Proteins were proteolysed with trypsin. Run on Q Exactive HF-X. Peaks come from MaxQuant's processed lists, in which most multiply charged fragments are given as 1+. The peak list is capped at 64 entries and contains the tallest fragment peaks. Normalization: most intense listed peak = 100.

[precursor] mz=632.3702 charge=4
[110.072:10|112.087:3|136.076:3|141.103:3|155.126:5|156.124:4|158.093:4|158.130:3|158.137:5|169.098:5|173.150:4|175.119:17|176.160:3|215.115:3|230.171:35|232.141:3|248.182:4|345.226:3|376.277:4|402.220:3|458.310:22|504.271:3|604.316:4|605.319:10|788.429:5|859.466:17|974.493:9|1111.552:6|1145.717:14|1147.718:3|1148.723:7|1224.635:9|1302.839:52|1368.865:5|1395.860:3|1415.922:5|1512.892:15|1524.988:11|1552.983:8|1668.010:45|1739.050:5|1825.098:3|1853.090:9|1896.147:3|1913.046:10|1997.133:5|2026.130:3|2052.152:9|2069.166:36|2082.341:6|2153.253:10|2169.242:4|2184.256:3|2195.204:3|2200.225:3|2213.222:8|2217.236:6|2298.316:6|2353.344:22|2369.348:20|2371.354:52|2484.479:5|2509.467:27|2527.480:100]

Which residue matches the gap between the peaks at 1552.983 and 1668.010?
Measured gap 115.027 versus residue mass 115.027: a match to aspartate (D).

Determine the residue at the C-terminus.
Residue: arginine (R).

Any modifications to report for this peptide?
Yes (a TMT 6/10/11-plex tag on the N-terminus, a TMT 6/10/11-plex tag on K4 and a TMT 6/10/11-plex tag on K5).

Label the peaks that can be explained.
110.072 [imm. H]; 112.087 [imm. R-NH3]; 158.093 [y1-NH3]; 175.119 [y1]; 215.115 [y2-NH3]; 230.171 [whole tag]; 232.141 [y2]; 345.226 [y3]; 458.310 [y4]; 788.429 [y7]; 859.466 [y8]; 974.493 [y9]; 1111.552 [y10]; 1224.635 [y11]; 1302.839 [b6]; 1415.922 [b7]; 1524.988 [a8]; 1552.983 [b8]; 1668.010 [b9]; 1739.050 [b10]; 1825.098 [a11]; 1853.090 [b11]; 2052.152 [b13-NH3]; 2069.166 [b13]; 2153.253 [y15]

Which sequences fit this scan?
[TMT6plex]-SGVK[TMT6plex]K[TMT6plex]DLHDANTDLIGR
Conf.: 99%